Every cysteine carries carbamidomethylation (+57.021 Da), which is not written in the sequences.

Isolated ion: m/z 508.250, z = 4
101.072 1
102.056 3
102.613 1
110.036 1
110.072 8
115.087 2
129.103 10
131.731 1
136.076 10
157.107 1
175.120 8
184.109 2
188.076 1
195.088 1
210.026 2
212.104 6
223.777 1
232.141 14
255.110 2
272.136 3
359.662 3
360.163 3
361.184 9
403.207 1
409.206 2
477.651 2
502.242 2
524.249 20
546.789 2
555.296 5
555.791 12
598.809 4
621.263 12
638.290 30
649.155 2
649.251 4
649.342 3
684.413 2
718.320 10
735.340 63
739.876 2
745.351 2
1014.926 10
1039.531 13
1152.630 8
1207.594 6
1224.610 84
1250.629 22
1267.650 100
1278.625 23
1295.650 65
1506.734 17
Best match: DRPVKDRGDANAPNYEGR, almost certain
PTMs: none; Calculated mass: 2028.9726 Da; Intensity explained: 83%; Backbone bonds with an ion: 10 of 17; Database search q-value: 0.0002; Protein match: Hyaluronan / mrna binding family protein (ACA1_114580, L8H3M3); Residues: 170-187; Order taken from the database: D1-R2, P3-D9
Labelled peaks: [(102.06, "imm E"), (136.08, "imm Y"), (157.11, "y1-H2O"), (175.12, "y1"), (184.11, "internal PN-CO"), (212.10, "internal PN"), (232.14, "y2"), (255.11, "b2-NH3"), (272.14, "b2"), (359.66, "y6-NH3++"), (361.18, "y3"), (524.25, "y4"), (555.79, "b10++"), (621.26, "y5-NH3"), (638.29, "y5"), (718.32, "y6-NH3"), (735.34, "y6"), (1039.53, "b9"), (1207.59, "b11-NH3"), (1224.61, "b11"), (1267.65, "a12"), (1278.63, "b12-NH3"), (1295.65, "b12"), (1506.73, "b14")]

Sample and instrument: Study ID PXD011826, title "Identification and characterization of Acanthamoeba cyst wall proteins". Species sampled: Acanthamoeba castellanii str. Neff. Proteomic identification of cyst wall proteins of Acanthamoeba castellanii from purified mature cyst walls. Biological replicates were digested in solution or in gel with trypsin or chymotrypsin and analysed by LC-MS/MS to identify lectin families. Recorded for this sample: strain: Neff; material: purified mature cyst walls. Proteolysis: trypsin.